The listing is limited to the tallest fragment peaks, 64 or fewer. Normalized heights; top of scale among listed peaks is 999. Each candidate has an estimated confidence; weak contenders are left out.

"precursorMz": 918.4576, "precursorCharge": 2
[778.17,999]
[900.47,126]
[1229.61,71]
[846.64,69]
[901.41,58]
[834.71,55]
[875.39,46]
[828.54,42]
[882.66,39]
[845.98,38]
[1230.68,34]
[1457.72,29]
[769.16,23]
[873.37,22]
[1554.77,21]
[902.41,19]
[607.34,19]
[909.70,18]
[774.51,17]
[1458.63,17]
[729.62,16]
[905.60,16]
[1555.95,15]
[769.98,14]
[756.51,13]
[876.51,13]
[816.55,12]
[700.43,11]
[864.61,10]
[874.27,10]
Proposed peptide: APLPPMPTSQGAAQGQER
Probability correct: 90%
Not ruled out: none
Mods: none | Mass error: +0.6 ppm | Matched intensity: 69% | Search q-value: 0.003 | Protein: Cordon-bleu protein-like 1 (Cobll1, Q3UMF0) | Position in protein: 339-356 | Organism: Mus musculus | Residues the ladder does not order: A1-P2, P5-M6, P7-R18
Labelled peaks:
778.17 → y15(2+)
1229.61 → y12
834.71 → y16(2+)
875.39 → b9-NH3
1230.68 → y12 isotope
1457.72 → y14
1554.77 → y15
1458.63 → y14 isotope
1555.95 → y15 isotope
876.51 → b9-NH3 isotope

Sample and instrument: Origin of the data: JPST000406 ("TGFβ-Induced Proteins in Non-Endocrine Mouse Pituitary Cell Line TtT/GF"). Sample organism: Mus musculus. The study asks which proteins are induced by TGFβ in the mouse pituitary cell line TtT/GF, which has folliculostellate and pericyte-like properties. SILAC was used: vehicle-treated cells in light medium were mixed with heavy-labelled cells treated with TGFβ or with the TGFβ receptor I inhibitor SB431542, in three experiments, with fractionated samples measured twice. Conditions of this sample: strain: TtT/GF; material: cultured cells; silac mix: vehicle (light) and SB431542 TGFβ receptor I inhibitor (heavy); fraction: fraction 12. Peptides were generated by digestion with trypsin. Mass spectrometer used: LTQ Orbitrap. Fragment masses are of low resolution, good to about 0.5 m/z.